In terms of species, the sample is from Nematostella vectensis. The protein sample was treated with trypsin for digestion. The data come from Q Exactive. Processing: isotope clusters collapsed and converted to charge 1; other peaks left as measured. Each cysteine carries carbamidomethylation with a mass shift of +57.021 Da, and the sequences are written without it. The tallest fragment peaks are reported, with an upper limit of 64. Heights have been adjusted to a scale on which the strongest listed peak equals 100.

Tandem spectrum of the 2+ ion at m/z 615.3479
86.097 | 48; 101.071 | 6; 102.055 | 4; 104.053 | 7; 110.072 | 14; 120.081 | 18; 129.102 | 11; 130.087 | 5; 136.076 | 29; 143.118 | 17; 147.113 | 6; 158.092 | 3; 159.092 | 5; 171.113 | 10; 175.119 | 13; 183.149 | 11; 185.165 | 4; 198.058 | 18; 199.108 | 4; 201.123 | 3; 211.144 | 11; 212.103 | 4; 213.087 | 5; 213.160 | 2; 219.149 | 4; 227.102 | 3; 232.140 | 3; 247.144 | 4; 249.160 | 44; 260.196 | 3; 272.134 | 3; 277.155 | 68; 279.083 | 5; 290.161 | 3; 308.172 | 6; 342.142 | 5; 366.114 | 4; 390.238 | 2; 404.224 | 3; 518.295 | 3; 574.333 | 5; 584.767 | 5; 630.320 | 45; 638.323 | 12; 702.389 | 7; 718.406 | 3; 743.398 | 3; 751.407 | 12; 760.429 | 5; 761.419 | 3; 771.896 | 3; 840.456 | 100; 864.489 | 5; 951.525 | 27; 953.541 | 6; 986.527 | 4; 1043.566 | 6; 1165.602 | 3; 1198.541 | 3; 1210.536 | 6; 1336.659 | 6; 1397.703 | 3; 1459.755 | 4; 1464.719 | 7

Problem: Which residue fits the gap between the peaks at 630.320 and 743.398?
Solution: Gap 113.078: leucine or isoleucine (L/I), residue mass 113.084.

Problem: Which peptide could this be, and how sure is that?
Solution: IYIPLPTAEGR, very high, 99%

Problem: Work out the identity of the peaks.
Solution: 86.10 imm(L/I), 102.06 imm(E), 136.08 imm(Y), 158.09 y1-NH3+, 171.11 internal PT-CO, 175.12 y1+, 183.15 internal IP-CO, 199.11 internal PT, 211.14 internal IP, 232.14 y2+, 249.16 a2+, 277.16 b2+, 390.24 b3+, 630.32 y6+, 743.40 y7+, 840.46 y8+, 953.54 y9+

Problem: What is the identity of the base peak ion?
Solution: The ion observed at m/z 840.456 is y8+. It represents the last 8 residues (PLPTAEGR), charge 1+.